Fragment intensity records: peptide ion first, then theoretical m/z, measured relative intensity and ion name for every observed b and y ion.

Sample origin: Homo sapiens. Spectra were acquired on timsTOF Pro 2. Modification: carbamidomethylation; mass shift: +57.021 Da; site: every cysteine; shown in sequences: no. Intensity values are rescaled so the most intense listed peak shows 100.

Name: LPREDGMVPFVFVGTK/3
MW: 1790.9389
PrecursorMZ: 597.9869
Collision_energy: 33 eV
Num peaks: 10
551.319 47 y5+
611.315 62 b5+
650.387 20 y6+
668.336 72 b6+
713.358 57 y13++
797.456 38 y7+
799.377 57 b7+
894.508 46 y8+
898.445 100 b8+
993.577 27 y9+

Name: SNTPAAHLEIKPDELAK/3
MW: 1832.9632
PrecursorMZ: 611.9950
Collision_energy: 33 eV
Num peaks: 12
336.682 4 y6++
340.162 29 b7++
460.277 40 y4+
630.341 25 b12++
646.864 42 y11++
672.356 61 y6+
682.383 27 y12++
766.428 100 y14++
800.451 10 y7+
913.535 29 y8+
1042.578 4 y9+
1155.662 18 y10+

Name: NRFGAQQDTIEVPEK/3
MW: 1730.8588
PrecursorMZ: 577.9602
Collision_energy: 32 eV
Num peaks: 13
373.208 100 y3+
459.215 65 b8++
472.277 62 y4+
475.241 59 b4+
546.278 92 b5+
601.319 62 y5+
674.337 52 b6+
714.403 92 y6+
802.395 47 b7+
815.451 71 y7+
917.422 27 b8+
1018.470 42 b9+
1058.536 53 y9+

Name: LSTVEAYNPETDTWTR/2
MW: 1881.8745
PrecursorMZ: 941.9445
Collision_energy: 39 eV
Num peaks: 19
302.171 73 b3+
401.239 52 b4+
462.246 74 y3+
530.282 58 b5+
563.294 38 y4+
601.319 43 b6+
678.321 85 y5+
764.383 100 b7+
779.368 34 y6+
878.425 43 b8+
908.411 8 y7+
975.478 49 b9+
1005.464 75 y8+
1119.506 40 y9+
1205.568 23 b11+
1282.570 32 y10+
1353.607 53 y11+
1482.650 33 y12+
1581.718 34 y13+

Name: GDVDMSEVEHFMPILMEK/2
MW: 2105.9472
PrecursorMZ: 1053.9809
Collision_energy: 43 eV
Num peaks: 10
407.196 100 y3+
518.192 37 b5+
520.280 15 y4+
633.364 75 y5+
730.417 63 y6+
833.335 69 b8+
861.457 49 y7+
1145.585 61 y9+
1246.505 52 b11+
1274.627 31 y10+

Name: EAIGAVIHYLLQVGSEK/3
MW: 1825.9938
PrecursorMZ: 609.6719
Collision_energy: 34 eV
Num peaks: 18
276.155 65 y2+
396.224 34 b8++
420.209 54 y4+
442.230 55 b5+
519.277 50 y5+
587.317 100 y10++
643.859 34 y11++
647.336 45 y6+
693.393 57 y12++
728.912 22 y13++
757.422 66 y14++
760.420 50 y7+
791.441 43 b8+
813.964 55 y15++
873.504 32 y8+
1036.567 34 y9+
1173.626 32 y10+
1286.710 6 y11+

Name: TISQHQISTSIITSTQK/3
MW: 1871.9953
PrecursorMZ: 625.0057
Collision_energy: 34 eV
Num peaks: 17
430.230 18 b4+
463.251 39 y4+
564.299 100 y5+
567.289 15 b5+
677.383 88 y6+
695.347 28 b6+
722.394 45 y13++
790.467 24 y7+
808.431 33 b7+
877.499 37 y8+
895.463 5 b8+
978.547 17 y9+
996.511 29 b9+
1065.579 30 y10+
1083.543 5 b10+
1178.663 24 y11+
1443.780 8 y13+

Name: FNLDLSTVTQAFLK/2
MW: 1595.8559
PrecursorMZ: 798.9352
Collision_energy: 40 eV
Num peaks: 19
262.119 35 b2+
375.203 23 b3+
407.265 29 y3+
478.302 46 y4+
490.230 52 b4+
603.314 38 b5+
606.361 36 y5+
690.346 13 b6+
707.409 100 y6+
806.477 26 y7+
890.462 5 b8+
907.525 55 y8+
991.509 17 b9+
994.557 42 y9+
1107.641 29 y10+
1222.668 27 y11+
1335.752 12 y12+
1449.795 5 y13+
1450.758 10 b13+

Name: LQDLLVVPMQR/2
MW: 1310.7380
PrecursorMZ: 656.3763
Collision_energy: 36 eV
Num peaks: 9
357.177 100 b3+
470.261 52 b4+
531.271 43 y4+
583.345 33 b5+
630.339 40 y5+
729.408 37 y6+
842.492 62 y7+
955.576 40 y8+
1070.603 13 y9+